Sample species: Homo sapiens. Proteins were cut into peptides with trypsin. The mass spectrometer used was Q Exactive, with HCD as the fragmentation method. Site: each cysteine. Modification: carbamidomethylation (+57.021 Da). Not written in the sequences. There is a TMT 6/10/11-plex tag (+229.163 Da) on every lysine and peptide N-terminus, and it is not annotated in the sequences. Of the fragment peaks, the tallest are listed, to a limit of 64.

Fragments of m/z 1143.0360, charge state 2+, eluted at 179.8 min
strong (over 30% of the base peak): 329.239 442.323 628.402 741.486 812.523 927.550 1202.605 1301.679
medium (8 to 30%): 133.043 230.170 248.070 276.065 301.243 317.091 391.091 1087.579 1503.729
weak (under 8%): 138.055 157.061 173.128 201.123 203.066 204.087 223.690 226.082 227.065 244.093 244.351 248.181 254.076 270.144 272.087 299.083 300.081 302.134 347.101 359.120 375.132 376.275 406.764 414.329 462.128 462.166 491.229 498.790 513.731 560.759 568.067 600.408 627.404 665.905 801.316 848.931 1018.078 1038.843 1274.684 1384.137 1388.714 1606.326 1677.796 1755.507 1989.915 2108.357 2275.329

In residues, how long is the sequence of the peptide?
19 residues.

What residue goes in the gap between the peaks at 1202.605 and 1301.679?
gap=99.074; residue=valine (V); residue mass=99.068

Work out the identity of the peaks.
{"133.043": "immonium C(cam)", "173.128": "internal-SL-CO", "201.123": "internal-SL", "203.066": "internal-SD", "230.170": "cleaved tag", "248.070": "internal-SC", "276.065": "internal-DC", "301.243": "a1", "302.134": "internal-DVS", "329.239": "b1", "347.101": "internal-ADC", "375.132": "internal-CDV", "391.091": "internal-DCD", "414.329": "a2", "442.323": "b2", "462.128": "internal-ADCD", "462.166": "internal-CDVS", "600.408": "a3", "628.402": "b3", "741.486": "b4", "812.523": "b5", "927.550": "b6", "1087.579": "b7", "1202.605": "b8", "1301.679": "b9", "1388.714": "b10", "1503.729": "b11", "1677.796": "b13"}

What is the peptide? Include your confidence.
VLWLADCDVSDSSCSSLAA
Confidence: 99%

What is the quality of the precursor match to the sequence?
We calculate m/z 1143.0350, so the error is +0.9 ppm.

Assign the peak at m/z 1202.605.
Peak at m/z 1202.605, assigned b8: the first 8 residues (VLWLADCD), charge 1+.

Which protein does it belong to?
Ribonuclease inhibitor (RNH1, P13489), residues 374 to 392.

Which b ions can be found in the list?
b1, b2, b3, b4, b5, b6, b7, b8, b9, b10, b11 and b13.